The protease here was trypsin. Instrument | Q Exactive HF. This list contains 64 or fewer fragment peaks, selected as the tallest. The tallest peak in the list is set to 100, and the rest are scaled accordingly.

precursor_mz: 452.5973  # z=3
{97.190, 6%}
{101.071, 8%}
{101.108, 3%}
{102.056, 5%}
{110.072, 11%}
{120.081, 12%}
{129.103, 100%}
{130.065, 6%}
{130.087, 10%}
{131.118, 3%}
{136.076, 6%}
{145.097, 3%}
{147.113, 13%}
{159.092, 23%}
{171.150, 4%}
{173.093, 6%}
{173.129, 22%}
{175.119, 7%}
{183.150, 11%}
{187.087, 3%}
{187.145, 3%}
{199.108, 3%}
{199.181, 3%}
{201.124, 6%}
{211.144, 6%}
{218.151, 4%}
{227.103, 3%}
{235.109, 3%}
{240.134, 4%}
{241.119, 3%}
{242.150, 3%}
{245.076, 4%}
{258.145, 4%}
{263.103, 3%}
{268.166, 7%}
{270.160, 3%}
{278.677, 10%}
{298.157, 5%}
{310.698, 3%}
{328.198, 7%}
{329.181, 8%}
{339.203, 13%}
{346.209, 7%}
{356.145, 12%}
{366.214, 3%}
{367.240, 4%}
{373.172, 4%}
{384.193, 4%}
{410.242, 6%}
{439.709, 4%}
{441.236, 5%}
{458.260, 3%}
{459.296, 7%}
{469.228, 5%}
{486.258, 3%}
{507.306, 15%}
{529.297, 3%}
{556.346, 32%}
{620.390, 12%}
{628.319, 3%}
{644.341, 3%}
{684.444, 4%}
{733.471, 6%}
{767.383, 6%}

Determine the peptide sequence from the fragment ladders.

Neutral precursor mass: 1354.770 Da, from m/z 452.5973 at charge 3+.

The y ions, taken from the C-terminus, build up from water plus a proton (19.018):
y1 147.113: +128.095 = K
y2 218.151: +71.038 = A
y3 346.209: +128.058 = Q
y4 459.296: +113.087 = L/I
y5 556.346: +97.050 = P
y6 684.444: +128.098 = K
Whole peptide (MH+) minus the last y ion: 671.33 = a gap (residues unknown)

b-ion series, N-terminus onward, starting at 1.007 (a proton):
b2 258.145: +257.138 = tentatively E + K, or R + T, order unknown
b3 373.172: +115.027 = D
b4 486.258: +113.086 = L/I

From b 486.258, y 684.444 and the neutral mass: 186.08 = W

From these steps alone: [gap 257.138]DLWKPLQAK. Any L could be I.

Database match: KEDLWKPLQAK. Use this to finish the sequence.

The gap of 257.138 is KE, calculated 257.138.
The peptide's calculated mass is 1354.761 Da.

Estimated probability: 99%
Assigned peaks: 147.113 (y1), 218.151 (y2), 346.209 (y3), 459.296 (y4), 556.346 (y5), 278.677 (y5 2+), 684.444 (y6), 258.145 (b2), 373.172 (b3), 187.087 (b3 2+), 486.258 (b4), 129.103 (y1-H2O), 130.087 (y1-NH3), 201.124 (y2-NH3), 328.198 (y3-H2O), 329.181 (y3-NH3), 270.160 (y5-NH3 2+), 240.134 (b2-H2O), 241.119 (b2-NH3), 356.145 (b3-NH3), 469.228 (b4-NH3), 101.108 (a1), 458.260 (a4), 339.203 (int(PLQ)), 410.242 (int(PLQA)), 101.071 (immonium Q), 102.056 (immonium E), 159.092 (immonium W)